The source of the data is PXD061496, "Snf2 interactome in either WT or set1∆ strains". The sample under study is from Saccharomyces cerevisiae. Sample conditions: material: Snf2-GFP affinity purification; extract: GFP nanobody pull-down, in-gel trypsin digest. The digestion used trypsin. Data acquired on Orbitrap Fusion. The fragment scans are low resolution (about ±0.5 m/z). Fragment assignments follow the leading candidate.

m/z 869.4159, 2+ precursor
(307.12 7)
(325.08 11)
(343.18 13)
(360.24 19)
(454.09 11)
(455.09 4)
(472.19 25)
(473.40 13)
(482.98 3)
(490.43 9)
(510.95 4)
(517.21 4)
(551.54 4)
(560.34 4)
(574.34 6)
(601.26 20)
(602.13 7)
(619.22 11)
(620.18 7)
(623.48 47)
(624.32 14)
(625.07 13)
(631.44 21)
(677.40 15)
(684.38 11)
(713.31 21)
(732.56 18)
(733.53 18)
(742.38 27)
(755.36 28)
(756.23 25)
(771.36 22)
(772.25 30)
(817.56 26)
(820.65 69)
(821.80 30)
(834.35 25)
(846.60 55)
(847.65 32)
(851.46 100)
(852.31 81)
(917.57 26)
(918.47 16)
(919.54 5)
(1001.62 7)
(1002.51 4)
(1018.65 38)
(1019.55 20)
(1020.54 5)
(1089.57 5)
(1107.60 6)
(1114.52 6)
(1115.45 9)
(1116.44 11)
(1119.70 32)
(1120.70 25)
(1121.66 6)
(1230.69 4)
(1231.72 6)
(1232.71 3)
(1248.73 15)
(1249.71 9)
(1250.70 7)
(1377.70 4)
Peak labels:
- y3 +GKR, 360.24
- y4 +I, 473.40
- y5 +T, 574.34
- y6 +G, 631.44
- y7 +T, 732.56
- y8 +N, 846.60
- y9 +A, 917.57
- y10 +T, 1018.65
- y11 +T, 1119.70
- y11^2, 560.34
- y12 +E, 1248.73
- y12^2, 625.07
- y13 +E, 1377.70
- b6, 619.22
- b11, 1107.60
- y10-NH3, 1001.62
- y11-H2O^2, 551.54
- y12-H2O, 1230.69
- y12-NH3, 1231.72
- b4-H2O, 343.18
- b5-H2O, 472.19
- b6-H2O, 601.26
- b11-H2O, 1089.57
- b6-H2O iso1, 602.13
- y8 iso1, 847.65
- y9 iso1, 918.47
- y10-NH3 iso1, 1002.51
- y10 iso1, 1019.55
- y11 iso1, 1120.70
- y12-NH3 iso1, 1232.71
- y12 iso1, 1249.71
Sequence: (+27.99)-SGSTEETTANTGTIGKR
Est. probability: 0.35
Other contenders: S(+27.99)GSTEETTANTGTIGKR 0.20; SGS(+27.99)TEETTANTGTIGKR 0.20; SGST(+27.99)EETTANTGTIGKR 0.10
Species: Saccharomyces cerevisiae
Measured neutral mass: 1736.817 Da